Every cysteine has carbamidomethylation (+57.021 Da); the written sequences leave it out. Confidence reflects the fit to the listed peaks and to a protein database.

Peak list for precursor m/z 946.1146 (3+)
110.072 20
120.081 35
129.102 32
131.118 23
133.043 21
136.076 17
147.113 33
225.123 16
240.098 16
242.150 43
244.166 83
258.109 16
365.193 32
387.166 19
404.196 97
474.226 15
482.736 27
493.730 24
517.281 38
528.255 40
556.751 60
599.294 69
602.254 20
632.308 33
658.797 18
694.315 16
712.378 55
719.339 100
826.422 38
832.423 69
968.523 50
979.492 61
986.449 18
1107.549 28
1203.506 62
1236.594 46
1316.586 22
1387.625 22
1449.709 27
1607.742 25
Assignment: [+43.0058]-AIHYALNCCGLAGGVEQFISDICPK - 99%
PTMs: carbamylation on the N-terminus
Calculated mass: 2835.3142 Da
Bonds covered: 19 of 24
Order not shown by the fragments: A1-H3, C9-G10, G13-V15
Assigned peaks: 110.072 = immonium H; 120.081 = immonium F; 129.102 = y1-H2O; 133.043 = immonium C(cam); 136.076 = immonium Y; 147.113 = y1; 240.098 = internal EQ-H2O; 242.150 = internal GLA; 244.166 = y2; 258.109 = internal EQ; 365.193 = b3; 387.166 = y3-NH3; 404.196 = y3; 493.730 = b8++; 517.281 = y4; 528.255 = b4; 599.294 = b5; 602.254 = b10++; 632.308 = y5; 658.797 = b11++; 694.315 = b12++; 712.378 = b6; 719.339 = y6; 826.422 = b7; 832.423 = y7; 979.492 = y8; 986.449 = b8; 1107.549 = y9; 1203.506 = b10; 1236.594 = y10; 1316.586 = b11; 1387.625 = b12; 1449.709 = y13

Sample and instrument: The sample was prepared from Homo sapiens. Experimental condition: material: cell line; strain: SNU119. Digestion: trypsin. Fragmentation mode: HCD.